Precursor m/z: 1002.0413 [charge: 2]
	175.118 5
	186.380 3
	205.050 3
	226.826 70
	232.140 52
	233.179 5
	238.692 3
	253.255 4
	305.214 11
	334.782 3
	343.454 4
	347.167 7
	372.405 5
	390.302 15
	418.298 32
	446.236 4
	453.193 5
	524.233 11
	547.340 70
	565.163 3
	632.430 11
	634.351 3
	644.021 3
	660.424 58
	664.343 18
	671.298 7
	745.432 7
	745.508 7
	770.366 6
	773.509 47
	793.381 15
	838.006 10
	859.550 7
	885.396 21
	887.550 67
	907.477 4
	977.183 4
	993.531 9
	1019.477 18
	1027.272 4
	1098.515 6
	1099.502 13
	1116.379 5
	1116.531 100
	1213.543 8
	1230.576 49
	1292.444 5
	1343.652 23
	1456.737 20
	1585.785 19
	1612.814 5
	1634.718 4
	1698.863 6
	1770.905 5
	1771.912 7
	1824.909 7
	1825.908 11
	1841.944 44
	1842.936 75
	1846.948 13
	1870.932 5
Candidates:
  [TMTpro]-LELINPPEEAFVDGR | 99%
Chemical formula: C84[13C]7H144N20[15N]2O28; Calculated monoisotopic mass: 2002.0696 Da; Precursor error: -0.8 ppm; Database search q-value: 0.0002; Order not shown by the fragments: P7-E8, A10-F11
Ion assignments: {"y1": 175.118, "y2": 232.140, "y3": 347.167, "y4": 446.236, "y6": 664.343, "y7": 793.381, "y9": 1019.477, "y10": 1116.531, "y11": 1230.576, "y12": 1343.652, "y13": 1456.737, "y14": 1585.785, "b1": 418.298, "b2": 547.340, "b3": 660.424, "b4": 773.509, "b5": 887.550, "y10-18": 1098.515, "y10-17": 1099.502, "y11-17": 1213.543, "a1": 390.302, "a3": 632.430, "a4": 745.508, "a5": 859.550, "parent-17^2": 993.531, "internal PPEEA": 524.233, "internal PPEEAF": 671.298, "cleaved tag": 305.214}

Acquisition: The digesting enzyme was trypsin. Note that the instrument was Orbitrap Fusion Lumos.